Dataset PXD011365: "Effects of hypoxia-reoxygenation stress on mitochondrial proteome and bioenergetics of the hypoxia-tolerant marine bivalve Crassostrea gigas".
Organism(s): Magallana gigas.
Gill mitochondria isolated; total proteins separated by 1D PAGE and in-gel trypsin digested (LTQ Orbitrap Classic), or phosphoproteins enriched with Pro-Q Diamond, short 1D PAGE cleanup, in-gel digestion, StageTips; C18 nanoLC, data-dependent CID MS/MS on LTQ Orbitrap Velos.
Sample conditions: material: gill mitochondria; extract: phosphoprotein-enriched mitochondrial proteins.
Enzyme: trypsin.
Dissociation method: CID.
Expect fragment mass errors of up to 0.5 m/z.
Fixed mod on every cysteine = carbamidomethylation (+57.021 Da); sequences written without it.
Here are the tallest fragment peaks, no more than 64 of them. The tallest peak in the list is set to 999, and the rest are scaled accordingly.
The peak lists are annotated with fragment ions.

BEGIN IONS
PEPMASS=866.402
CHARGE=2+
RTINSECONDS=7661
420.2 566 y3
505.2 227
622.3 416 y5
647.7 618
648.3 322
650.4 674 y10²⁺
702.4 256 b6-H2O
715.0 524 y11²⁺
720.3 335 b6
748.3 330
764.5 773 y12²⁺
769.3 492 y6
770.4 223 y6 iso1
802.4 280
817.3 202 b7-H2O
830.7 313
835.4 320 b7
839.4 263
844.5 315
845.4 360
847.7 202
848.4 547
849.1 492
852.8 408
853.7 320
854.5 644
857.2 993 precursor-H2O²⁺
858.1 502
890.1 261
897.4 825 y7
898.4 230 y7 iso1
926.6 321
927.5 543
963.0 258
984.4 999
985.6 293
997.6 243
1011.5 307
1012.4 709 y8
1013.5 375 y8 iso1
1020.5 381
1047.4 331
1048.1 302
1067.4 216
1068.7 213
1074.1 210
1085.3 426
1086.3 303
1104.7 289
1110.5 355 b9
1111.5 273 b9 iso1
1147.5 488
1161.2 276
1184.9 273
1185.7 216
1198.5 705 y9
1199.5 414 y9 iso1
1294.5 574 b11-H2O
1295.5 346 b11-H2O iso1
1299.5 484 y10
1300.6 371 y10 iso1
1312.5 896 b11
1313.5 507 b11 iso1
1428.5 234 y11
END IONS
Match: GFVETWDKFSDWSK (0.99)
Calculated monoisotopic mass: 1730.7940 Da | Intensity explained: 50% | Bond coverage: 9 of 13 | Stretches of unproven order: G1-F2, S10-D11, W12-K14